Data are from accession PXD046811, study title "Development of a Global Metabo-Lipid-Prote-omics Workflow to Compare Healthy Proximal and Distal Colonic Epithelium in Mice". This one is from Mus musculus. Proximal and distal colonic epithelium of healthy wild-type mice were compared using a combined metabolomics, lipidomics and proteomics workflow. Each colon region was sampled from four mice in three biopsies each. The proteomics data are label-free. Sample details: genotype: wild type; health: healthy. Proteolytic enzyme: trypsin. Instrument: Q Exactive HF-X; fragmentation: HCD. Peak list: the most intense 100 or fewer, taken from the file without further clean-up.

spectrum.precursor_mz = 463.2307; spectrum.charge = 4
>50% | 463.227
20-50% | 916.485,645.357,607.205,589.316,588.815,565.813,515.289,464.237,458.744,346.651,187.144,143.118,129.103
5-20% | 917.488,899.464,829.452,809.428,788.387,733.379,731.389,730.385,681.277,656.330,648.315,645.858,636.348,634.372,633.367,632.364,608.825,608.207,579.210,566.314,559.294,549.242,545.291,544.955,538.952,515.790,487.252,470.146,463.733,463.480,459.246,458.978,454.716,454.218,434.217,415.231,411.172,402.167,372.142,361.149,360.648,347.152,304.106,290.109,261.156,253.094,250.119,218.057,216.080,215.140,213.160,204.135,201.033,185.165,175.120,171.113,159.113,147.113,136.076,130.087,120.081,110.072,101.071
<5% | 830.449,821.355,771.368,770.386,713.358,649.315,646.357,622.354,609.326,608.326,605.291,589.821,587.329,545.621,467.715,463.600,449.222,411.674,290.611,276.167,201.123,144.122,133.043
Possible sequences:
  GC[+57.0215]HDHLTLSVSRPENK	99%
Modifications: carbamidomethylation on C2 | Chemical formula: C76H124N26O26S | Monoisotopic mass: 1848.8901 Da | Bonds covered: 11 of 15 | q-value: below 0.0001 | Protein match: PDZ and LIM domain protein 4 (Pdlim4, P70271) | Residues: 71-86 | Organism: Mus musculus | Neutral mass: 1848.894 Da
Annotation: 147.113 [y1], 261.156 [y2], 487.252 [y4], 730.385 [y6], 829.452 [y7], 415.231 [y7 2+], 916.485 [y8], 458.744 [y8 2+], 515.289 [y9 2+], 565.813 [y10 2+], 622.354 [y11 2+], 544.955 [y14 3+], 218.057 [b2], 470.146 [b4], 607.205 [b5], 304.106 [b5 2+], 360.648 [b6 2+], 411.172 [b7 2+], 467.715 [b8 2+], 129.103 [y1-H2O], 130.087 [y1-NH3], 713.358 [y6-NH3], 899.464 [y8-NH3], 402.167 [b7-H2O 2+], 579.210 [a5], 458.978 [parent-NH3 4+], 110.072 [immonium H], 133.043 [immonium C(cam)], 361.149 [b6 2+ isotope], 411.674 [b7 2+ isotope], 459.246 [y8 2+ isotope], 515.790 [y9 2+ isotope], 545.291 [y14 3+ isotope], 545.621 [y14 3+ 2nd isotope], 566.314 [y10 2+ isotope], 608.207 [b5 isotope], 731.389 [y6 isotope], 830.449 [y7 isotope], 917.488 [y8 isotope]